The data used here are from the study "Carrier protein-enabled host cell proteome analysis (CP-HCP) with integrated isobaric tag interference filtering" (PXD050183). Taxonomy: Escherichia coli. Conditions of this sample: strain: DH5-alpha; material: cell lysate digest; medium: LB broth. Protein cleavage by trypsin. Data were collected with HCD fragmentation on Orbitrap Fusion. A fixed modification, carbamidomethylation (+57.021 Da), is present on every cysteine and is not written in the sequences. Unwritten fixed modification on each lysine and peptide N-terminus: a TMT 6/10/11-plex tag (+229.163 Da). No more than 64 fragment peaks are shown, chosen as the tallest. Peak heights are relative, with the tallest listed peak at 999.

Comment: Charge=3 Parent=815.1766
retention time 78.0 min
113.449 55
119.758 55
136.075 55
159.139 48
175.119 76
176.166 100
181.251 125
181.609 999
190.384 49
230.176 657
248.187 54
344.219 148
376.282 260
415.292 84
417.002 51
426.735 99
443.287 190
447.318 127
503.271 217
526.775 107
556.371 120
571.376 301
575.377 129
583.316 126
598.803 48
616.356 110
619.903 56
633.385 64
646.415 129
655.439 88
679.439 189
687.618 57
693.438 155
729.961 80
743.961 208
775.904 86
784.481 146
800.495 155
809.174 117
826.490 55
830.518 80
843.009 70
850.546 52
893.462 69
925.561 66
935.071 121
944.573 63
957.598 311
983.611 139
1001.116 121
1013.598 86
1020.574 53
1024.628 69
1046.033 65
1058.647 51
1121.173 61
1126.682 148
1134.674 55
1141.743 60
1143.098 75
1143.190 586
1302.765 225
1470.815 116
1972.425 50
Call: NVLVEKPFTPTLAQAK
Assignment confidence: very high, 99%
Chemical formula: C105[13C]12H194N23[15N]3O29
Calculated monoisotopic mass: 2442.4819 Da
Precursor error: +10.7 ppm
Matched intensity: 38%
Bonds covered: 14 of 15
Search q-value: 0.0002
Source protein: Uncharacterized oxidoreductase YhhX (yhhX, P46853)
Taxon: Escherichia coli
Measured neutral mass: 2442.508 Da
Annotated peaks:
113.449 55 <unknown>
119.758 55 <unknown>
136.075 55 <unknown>
159.139 48 <unknown>
175.119 76 <unknown>
176.166 100 <unknown>
181.251 125 <unknown>
181.609 999 <unknown>
190.384 49 <unknown>
230.176 657 <unknown>
248.187 54 <unknown>
344.219 148 <b1>
376.282 260 <y1>
415.292 84 <a2>
417.002 51 <unknown>
426.735 99 <unknown>
443.287 190 <b2>
447.318 127 <y2>
503.271 217 <unknown>
526.775 107 <unknown>
556.371 120 <b3>
571.376 301 <b6(2+)>
575.377 129 <y3>
583.316 126 <unknown>
598.803 48 <unknown>
616.356 110 <unknown>
619.903 56 <b7(2+)>
633.385 64 <unknown>
646.415 129 <y4>
655.439 88 <b4>
679.439 189 <unknown>
687.618 57 <unknown>
693.438 155 <b8(2+)>
729.961 80 <unknown>
743.961 208 <b9(2+)>
775.904 86 <unknown>
784.481 146 <b5>
800.495 155 <unknown>
809.174 117 <precursor-H2O(3+)>
826.490 55 <unknown>
830.518 80 <y11(2+)>
843.009 70 <b11(2+)>
850.546 52 <unknown>
893.462 69 <unknown>
925.561 66 <unknown>
935.071 121 <b13(2+)>
944.573 63 <y13(2+)>
957.598 311 <y7>
983.611 139 <unknown>
1001.116 121 <y14(2+)>
1013.598 86 <unknown>
1020.574 53 <unknown>
1024.628 69 <unknown>
1046.033 65 <unknown>
1058.647 51 <y8>
1121.173 61 <unknown>
1126.682 148 <unknown>
1134.674 55 <unknown>
1141.743 60 <b6>
1143.098 75 <unknown>
1143.190 586 <unknown>
1302.765 225 <y10>
1470.815 116 <unknown>
1972.425 50 <unknown>